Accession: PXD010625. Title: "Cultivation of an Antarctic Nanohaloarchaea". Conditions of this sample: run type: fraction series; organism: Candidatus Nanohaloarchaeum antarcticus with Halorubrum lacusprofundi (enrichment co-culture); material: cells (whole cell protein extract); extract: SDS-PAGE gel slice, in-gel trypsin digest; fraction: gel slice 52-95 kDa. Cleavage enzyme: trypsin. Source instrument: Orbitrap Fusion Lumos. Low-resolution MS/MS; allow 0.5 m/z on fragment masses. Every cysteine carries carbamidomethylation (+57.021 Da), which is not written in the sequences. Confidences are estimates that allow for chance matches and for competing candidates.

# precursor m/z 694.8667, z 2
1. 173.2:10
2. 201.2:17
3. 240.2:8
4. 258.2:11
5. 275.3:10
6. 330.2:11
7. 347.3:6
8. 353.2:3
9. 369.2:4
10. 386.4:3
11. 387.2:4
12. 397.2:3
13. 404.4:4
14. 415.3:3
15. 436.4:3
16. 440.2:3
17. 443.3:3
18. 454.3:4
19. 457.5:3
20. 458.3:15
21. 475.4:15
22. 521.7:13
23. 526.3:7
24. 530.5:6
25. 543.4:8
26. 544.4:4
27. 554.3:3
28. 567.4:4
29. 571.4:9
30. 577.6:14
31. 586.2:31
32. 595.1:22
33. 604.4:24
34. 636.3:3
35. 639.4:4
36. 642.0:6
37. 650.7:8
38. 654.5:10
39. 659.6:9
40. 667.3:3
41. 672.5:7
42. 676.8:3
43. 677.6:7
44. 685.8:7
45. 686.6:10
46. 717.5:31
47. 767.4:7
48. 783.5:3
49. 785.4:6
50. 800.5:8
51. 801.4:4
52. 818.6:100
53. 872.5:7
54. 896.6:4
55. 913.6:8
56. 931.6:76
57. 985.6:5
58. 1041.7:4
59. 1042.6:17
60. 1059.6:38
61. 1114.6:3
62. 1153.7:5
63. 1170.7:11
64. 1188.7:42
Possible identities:
  AEEQLTIEAEKK	0.99
Modified residues: none | Formula: C59H101N15O23 | Monoisotopic mass: 1387.7195 Da | Share of listed intensity explained: 80% | Backbone bonds with an ion: 10 of 11 | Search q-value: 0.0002 | Precursor neutral mass: 1387.719 Da
Marked peaks: y2 at 275.3 | y3 at 404.4 | y4 at 475.4 | y5 at 604.4 | y6 at 717.5 | y7 at 818.6 | y8 at 931.6 | y9 at 1059.6 | y9(2+) at 530.5 | y10 at 1188.7 | y10(2+) at 595.1 | y11(2+) at 659.6 | b2 at 201.2 | b3 at 330.2 | b4 at 458.3 | b5 at 571.4 | b6 at 672.5 | b7 at 785.4 | b9 at 985.6 | b10 at 1114.6 | y2-NH3 at 258.2 | y3-H2O at 386.4 | y3-NH3 at 387.2 | y7-H2O at 800.5 | y8-H2O at 913.6 | y9-H2O at 1041.7 | y9-NH3 at 1042.6 | y10-H2O at 1170.7 | y10-H2O(2+) at 586.2 | b4-H2O at 440.2 | b5-NH3 at 554.3 | b6-H2O at 654.5 | b7-H2O at 767.4 | b8-H2O at 896.6 | a2 at 173.2 | a5 at 543.4